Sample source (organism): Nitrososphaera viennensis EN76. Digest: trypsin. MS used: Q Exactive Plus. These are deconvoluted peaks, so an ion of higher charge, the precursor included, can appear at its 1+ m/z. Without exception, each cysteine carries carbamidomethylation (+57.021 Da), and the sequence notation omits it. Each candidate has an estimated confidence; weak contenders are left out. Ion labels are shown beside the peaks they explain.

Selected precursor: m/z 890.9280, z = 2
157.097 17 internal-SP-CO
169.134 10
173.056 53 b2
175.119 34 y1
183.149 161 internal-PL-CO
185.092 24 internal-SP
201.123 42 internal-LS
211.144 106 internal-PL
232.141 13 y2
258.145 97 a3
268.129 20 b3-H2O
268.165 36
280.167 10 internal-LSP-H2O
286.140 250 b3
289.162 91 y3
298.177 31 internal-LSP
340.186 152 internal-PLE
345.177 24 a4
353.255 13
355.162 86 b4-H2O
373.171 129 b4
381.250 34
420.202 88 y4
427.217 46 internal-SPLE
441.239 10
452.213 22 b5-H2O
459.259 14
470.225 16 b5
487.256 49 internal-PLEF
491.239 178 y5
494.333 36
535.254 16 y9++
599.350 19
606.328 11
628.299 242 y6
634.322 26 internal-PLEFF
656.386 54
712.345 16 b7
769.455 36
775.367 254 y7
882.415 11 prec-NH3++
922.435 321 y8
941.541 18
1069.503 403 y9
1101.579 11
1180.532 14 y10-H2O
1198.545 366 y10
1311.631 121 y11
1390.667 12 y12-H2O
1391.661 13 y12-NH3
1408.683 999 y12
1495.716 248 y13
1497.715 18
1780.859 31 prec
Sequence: DGLSPLEFFFHAMGGR, 99%
Formula: C82H117N21O22S
Theoretical neutral mass: 1779.8403 Da
Precursor error: +0.7 ppm
Backbone bonds with an ion: 14 of 15
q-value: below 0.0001
Protein's organism: Nitrososphaera viennensis